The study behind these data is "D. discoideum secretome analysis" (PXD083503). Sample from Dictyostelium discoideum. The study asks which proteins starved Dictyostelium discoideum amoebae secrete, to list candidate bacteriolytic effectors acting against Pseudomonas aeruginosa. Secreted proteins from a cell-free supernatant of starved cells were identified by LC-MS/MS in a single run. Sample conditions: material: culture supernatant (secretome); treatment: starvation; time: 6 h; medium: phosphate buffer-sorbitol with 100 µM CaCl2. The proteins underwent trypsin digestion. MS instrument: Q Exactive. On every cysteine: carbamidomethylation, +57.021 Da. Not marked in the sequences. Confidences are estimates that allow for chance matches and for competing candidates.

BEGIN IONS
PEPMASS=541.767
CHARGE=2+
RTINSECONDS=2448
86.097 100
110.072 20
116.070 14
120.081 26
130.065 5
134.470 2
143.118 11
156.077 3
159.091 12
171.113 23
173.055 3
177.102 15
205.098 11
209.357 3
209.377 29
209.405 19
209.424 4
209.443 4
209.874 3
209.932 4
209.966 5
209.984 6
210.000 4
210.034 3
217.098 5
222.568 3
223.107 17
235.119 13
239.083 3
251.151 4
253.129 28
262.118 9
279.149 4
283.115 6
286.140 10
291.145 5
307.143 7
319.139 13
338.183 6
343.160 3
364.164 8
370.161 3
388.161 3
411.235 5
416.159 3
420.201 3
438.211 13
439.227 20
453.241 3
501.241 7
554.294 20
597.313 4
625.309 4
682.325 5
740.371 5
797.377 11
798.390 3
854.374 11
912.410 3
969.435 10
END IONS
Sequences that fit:
  LGDGWTSIHP [0.99]
Formula: C49H71N13O15; Bonds covered: 8 of 9; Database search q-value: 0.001; Organism: Dictyostelium discoideum
Fragment assignments:
y1 +P	116.07
y2 +H	253.13
y4 +SI	453.24
y5 +T	554.29
y6 +W	740.37
y8 +DG	912.41
y9 +G	969.44
b2 +LG	171.11
b3 +D	286.14
b4 +G	343.16
y2-H2O	235.12
a2	143.12
int. GD	173.06
int. IH	251.15
int. SIH	338.18
int. GDGW	416.16
int. TSIH	439.23
imm(L/I)	86.10
imm(H)	110.07
imm(W)	159.09